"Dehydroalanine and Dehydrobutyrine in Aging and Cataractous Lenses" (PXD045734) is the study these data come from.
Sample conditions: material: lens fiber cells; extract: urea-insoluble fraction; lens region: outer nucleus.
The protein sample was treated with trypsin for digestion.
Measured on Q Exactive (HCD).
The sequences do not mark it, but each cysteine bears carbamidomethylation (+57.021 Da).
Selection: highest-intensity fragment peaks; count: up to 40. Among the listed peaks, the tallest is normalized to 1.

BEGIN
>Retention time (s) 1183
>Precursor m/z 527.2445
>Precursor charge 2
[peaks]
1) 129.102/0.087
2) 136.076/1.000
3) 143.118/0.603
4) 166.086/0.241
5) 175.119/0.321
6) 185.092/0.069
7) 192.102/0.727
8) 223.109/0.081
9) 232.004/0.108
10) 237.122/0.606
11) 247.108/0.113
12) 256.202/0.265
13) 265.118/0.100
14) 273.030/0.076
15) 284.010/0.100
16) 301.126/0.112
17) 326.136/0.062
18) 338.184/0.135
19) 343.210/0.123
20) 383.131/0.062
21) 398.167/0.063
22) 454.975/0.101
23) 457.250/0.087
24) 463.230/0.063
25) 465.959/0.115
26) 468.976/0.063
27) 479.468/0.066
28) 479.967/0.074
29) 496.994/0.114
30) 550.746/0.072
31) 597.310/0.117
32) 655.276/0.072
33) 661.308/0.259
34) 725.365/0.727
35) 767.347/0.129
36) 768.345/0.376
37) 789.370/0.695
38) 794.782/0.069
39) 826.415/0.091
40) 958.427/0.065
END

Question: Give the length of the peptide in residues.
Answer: Number of residues: 10.

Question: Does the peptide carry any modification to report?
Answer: Yes, as follows: oxidation on M6.

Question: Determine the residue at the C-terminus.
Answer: Arginine [R].

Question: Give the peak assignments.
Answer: Imm-Y (136.076), y1 (175.119), a2 (237.122), b2-H2O (247.108), b2 (265.118), y3 (343.210), y4 (457.250), y6-CH4SO (597.310), y6 (661.308), y8-CH4SO (725.365), y8 (789.370), y9-CH4SO (826.415)

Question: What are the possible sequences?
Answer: YTGAGM[Oxidation]NPAR (99%)

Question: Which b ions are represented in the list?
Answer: b2.

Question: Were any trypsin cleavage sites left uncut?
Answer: It has none.

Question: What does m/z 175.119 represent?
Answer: The peak at m/z 175.119 belongs to y1, i.e. the last residue (R), charge 1+.